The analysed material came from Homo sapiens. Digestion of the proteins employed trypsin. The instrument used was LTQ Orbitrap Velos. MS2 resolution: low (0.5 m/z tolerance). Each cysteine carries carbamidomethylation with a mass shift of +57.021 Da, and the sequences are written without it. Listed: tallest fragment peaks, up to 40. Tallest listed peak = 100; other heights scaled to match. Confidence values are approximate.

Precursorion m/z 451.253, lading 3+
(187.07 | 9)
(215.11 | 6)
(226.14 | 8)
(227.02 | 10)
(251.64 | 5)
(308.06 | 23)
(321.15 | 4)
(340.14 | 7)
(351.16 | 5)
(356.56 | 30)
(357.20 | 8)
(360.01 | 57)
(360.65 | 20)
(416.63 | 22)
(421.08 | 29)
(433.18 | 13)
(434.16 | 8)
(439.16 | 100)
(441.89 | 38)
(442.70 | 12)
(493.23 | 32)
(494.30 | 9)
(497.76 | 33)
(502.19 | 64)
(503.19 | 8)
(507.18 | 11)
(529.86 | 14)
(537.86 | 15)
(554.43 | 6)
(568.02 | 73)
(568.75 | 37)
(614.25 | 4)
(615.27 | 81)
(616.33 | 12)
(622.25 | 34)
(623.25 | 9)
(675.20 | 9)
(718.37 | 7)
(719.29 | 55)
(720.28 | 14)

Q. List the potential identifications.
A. EDLR[+6.0201]LPEGDLGK[+4.0251]
Match confidence: 99%

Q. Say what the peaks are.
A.
- 615.27: b5-H2O
- 502.19: b4-H2O
- 360.01: y7²⁺
- 719.29: y7
- 622.25: y6
- 497.76: y9²⁺
- 493.23: y5
- 416.63: y8²⁺
- 720.28: y7 isotope
- 616.33: b5-H2O isotope
- 507.18: b9-H2O²⁺
- 227.02: b2-H2O
- 494.30: y5 isotope
- 623.25: y6 isotope
- 340.14: b3-H2O
- 554.43: y10²⁺
- 351.16: y7-H2O²⁺
- 321.15: y3